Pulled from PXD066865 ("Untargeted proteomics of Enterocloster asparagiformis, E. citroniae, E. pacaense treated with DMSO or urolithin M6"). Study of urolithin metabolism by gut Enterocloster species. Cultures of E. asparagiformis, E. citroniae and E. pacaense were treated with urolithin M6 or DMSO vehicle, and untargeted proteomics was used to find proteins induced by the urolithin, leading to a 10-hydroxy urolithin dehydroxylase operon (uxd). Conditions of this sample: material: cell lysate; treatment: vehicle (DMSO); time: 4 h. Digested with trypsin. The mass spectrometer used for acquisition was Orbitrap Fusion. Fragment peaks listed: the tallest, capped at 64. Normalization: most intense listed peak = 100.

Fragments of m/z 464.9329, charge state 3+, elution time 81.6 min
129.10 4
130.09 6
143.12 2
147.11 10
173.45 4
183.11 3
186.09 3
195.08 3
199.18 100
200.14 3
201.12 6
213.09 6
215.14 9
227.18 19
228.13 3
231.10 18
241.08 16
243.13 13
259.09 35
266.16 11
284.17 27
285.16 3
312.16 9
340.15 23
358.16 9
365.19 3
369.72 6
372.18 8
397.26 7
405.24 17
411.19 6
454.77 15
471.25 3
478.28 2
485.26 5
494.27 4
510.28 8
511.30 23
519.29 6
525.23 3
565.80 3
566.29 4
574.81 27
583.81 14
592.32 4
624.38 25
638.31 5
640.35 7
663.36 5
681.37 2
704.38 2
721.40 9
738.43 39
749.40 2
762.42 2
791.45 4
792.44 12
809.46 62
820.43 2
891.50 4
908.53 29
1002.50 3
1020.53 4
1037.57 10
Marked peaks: y1 147.11; y2 284.17; y3 397.26; y4 511.30; y5 624.38; y6 738.43; y6 2+ 369.72; y7 809.46; y7 2+ 405.24; y8 908.53; y8 2+ 454.77; y9 1037.57; y9 2+ 519.29; y10 2+ 583.81; y11 2+ 640.35; b2 227.18; b4 485.26; y1-H2O 129.10; y1-NH3 130.09; y2-H2O 266.16; y4-NH3 494.27; y6-NH3 721.40; y7-NH3 792.44; y8-NH3 891.50; y9-H2O 2+ 510.28; y10-H2O 2+ 574.81; a2 199.18; AN internal 186.09; NL-CO internal 200.14; IE-CO internal 215.14; NL internal 228.13; EE-CO internal 231.10; EE-H2O internal 241.08; IE internal 243.13; EE internal 259.09; VAN internal 285.16; EEV-H2O internal 340.15; EEV internal 358.16; NIH internal 365.19; IEE internal 372.18; IEEV internal 471.25; LNIH internal 478.28
Putative IDs: {"LIEEVANLNIHK": "almost certain, 99%"}
Modified residues: none | Chemical formula: C62H105N17O19 | Calculated mass: 1391.7773 Da | Error: -0.3 ppm | Explained intensity: 88% | Backbone bonds with an ion: 11 of 11 | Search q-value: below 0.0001 | Precursor neutral mass: 1391.777 Da | Order not shown by the fragments: none